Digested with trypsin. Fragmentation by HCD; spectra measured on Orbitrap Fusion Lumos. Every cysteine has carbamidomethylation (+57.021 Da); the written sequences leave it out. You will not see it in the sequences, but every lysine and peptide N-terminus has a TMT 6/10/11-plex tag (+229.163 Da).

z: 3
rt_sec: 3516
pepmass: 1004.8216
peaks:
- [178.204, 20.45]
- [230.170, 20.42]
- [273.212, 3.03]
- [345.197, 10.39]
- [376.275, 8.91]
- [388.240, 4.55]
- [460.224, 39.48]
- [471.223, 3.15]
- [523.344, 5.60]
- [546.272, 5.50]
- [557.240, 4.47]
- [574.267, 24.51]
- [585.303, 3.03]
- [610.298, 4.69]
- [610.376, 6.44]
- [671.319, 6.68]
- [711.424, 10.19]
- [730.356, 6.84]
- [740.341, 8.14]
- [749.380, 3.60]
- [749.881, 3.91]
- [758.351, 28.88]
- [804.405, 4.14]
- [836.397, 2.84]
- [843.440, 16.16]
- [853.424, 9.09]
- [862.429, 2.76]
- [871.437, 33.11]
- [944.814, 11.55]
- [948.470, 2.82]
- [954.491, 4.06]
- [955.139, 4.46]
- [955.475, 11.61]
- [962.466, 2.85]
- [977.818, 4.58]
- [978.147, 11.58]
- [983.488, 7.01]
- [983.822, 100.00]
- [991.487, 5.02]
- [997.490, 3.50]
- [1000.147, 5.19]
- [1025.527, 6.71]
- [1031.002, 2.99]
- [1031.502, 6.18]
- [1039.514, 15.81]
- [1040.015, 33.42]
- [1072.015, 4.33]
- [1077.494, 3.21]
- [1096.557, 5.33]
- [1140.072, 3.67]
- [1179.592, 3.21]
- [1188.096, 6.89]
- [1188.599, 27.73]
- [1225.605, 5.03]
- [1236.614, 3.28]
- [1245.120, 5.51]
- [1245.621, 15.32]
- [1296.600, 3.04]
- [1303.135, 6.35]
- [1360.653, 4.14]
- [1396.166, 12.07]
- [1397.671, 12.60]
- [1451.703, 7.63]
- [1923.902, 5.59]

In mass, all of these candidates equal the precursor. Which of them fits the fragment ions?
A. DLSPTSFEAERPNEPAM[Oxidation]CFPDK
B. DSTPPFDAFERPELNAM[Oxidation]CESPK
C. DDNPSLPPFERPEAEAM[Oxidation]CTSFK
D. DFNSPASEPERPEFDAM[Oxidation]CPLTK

Choice C (DDNPSLPPFERPEAEAM[Oxidation]CTSFK).

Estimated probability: 0.99
Marked peaks: b2 460.22, b6 871.44, b5 758.35, b3 574.27, intact tag 230.17, a6 843.44, b1 345.20, y4 711.42, b6-H2O 853.42, y1 376.28, b5-H2O 740.34, y11-CH4SO 1451.70, prec-CH4SO³⁺ 983.49, a5 730.36, y7-CH4SO 1025.53, b4 671.32, y3 610.38, y2 523.34, a3 546.27, y9-CH4SO 1225.61, b3-NH3 557.24, y12-CH4SO²⁺ 804.41, y6-CH4SO 954.49, b11²⁺ 13C 749.88, b11²⁺ 749.38, int PPFE 471.22, b15²⁺ 962.47, y12²⁺ 836.40, b13²⁺ 862.43